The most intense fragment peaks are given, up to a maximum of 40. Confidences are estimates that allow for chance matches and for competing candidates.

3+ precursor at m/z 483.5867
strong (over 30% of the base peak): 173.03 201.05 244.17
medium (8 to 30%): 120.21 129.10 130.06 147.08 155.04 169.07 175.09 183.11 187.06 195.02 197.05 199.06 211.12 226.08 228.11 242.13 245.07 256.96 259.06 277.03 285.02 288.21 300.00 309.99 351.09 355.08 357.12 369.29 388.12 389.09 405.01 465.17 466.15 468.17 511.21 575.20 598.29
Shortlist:
- AEVQM(ox)EFIQLPK (very high, 99%)
Mods: oxidation on M5; Chemical formula: C65H105N15O20S; Calculated mass: 1447.7381 Da; Error: +0.1 ppm; Intensity explained: 42%; Cleavages seen: 7 of 11; Species: Rattus norvegicus; Order taken from the database: A1-E2, V3-Q4, E6-F7, I8-Q9
Fragment ions: 244.17 [y2], 173.03 [a2], 201.05 [b2], 129.10 [y1-18], 357.12 [y3], 147.08 [y1], 226.08 [y2-18], 511.21 [y8^2+], 598.29 [y5], 575.20 [b5]

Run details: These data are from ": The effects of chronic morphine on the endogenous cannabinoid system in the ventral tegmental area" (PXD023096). The origin of the sample is Rattus norvegicus. Recorded for this sample: strain: Sprague Dawley; material: ventral tegmental area tissue; extract: RIPA lysate, SDS-PAGE in-gel trypsin digest. The mass spectrometer was Orbitrap Fusion Lumos. MS2 resolution: low (0.5 m/z tolerance).